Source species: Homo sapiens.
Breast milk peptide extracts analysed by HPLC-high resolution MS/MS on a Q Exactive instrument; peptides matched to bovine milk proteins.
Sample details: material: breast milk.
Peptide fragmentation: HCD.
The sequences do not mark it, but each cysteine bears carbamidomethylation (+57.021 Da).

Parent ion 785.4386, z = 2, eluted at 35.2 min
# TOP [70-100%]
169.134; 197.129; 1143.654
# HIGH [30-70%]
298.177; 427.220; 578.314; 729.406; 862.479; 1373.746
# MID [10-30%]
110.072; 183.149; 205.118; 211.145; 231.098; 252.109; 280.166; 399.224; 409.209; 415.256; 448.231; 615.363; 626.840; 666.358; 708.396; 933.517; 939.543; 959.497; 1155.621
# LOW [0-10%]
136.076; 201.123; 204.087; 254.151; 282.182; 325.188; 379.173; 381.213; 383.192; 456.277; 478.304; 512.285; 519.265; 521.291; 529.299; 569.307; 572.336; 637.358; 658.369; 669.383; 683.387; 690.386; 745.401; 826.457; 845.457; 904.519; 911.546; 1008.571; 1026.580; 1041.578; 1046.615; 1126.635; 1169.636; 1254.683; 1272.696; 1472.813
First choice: PVTQ[+0.9840]PLAPVHNPISV
P(correct): 0.99
Mods: deamidation on Q4; Chemical formula: C72H116N18O21; Monoisotopic mass: 1568.8562 Da; Mass error: +4.1 ppm; Backbone bonds with an ion: 11 of 14; Source protein: Beta-casein (CSN2, P05814); Position in protein: 212-226; Observed mass: 1568.863 Da; Stretches of unproven order: P5-L6, P8-V9, S14-V15
Peak identities: 169.134 is a(2), 1143.654 is y(11), 197.129 is b(2), 427.220 is b(4), 298.177 is b(3), 862.479 is y(8), 1373.746 is y(13), 578.314 is b(11)(2+), 409.209 is b(4)-H2O, 211.145 is internal PL, 183.149 is internal PL-CO, 415.256 is y(4), 1155.621 is b(11), 448.231 is internal PVHN, 666.358 is y(6), 280.166 is b(3)-H2O, 708.396 is b(7), 933.517 is y(9), 399.224 is a(4), 626.840 is b(12)(2+), 615.363 is internal PLAPVH, 231.098 is internal TQ[+0.9840], 205.118 is y(2), 252.109 is internal HN, 110.072 is Imm-H, 658.369 is internal PVHNPI, 1272.696 is y(12), 521.291 is b(10)(2+), 282.182 is internal PLA, 1041.578 is b(10), 201.123 is internal VT, 845.457 is y(8)-NH3, 569.307 is b(11)-H2O(2+), 637.358 is b(6), 529.299 is y(5), 325.188 is internal NPI, 572.336 is y(11)(2+), 683.387 is b(13)(2+), 1126.635 is y(11)-NH3, 1254.683 is y(12)-H2O, 904.519 is b(9), 690.386 is b(7)-H2O, 512.285 is b(10)-H2O(2+), 1472.813 is y(14), 478.304 is internal PLAPV